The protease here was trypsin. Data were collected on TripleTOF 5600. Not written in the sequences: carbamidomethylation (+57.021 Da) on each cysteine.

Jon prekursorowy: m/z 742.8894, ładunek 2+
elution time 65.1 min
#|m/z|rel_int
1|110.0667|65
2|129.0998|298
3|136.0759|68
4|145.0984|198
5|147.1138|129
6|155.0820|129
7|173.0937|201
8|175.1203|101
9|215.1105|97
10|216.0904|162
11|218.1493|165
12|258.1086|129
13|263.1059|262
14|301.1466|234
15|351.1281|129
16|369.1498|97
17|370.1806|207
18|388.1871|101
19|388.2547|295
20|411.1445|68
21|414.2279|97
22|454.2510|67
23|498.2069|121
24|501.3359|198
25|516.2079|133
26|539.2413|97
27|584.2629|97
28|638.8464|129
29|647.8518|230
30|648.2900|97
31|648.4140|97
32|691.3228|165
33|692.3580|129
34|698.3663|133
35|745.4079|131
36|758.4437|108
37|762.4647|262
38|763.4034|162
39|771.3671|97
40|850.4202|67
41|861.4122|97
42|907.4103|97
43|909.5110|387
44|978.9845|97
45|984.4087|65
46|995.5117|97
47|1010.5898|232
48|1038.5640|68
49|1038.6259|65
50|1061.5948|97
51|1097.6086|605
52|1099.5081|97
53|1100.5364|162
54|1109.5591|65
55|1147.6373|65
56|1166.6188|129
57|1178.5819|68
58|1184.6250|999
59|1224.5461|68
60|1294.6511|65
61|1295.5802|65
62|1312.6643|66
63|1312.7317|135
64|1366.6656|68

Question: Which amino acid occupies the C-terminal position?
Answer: Residue: lysine (K).

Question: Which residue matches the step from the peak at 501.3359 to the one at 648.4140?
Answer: Observed difference: 147.0781. Matching residue: phenylalanine (F). Residue mass: 147.0684.

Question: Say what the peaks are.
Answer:
| m/z | ion |
|---|---|
| 145.10 | a2 |
| 147.11 | y1 |
| 155.08 | b2-18 |
| 173.09 | b2 |
| 218.15 | y2 |
| 301.15 | b3 |
| 388.19 | b4 |
| 388.25 | y4 |
| 501.34 | y5 |
| 647.85 | y12-18^2 |
| 648.41 | y6 |
| 692.36 | y13^2 |
| 762.46 | y7 |
| 909.51 | y8 |
| 1097.61 | y10 |
| 1166.62 | y11-18 |
| 1184.63 | y11 |
| 1312.66 | y12 |

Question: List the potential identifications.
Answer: TAQSSTFNFLGLAK (prob. 0.99)

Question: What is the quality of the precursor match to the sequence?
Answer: Calculation gives m/z 742.8908, hence an error of -1.9 ppm.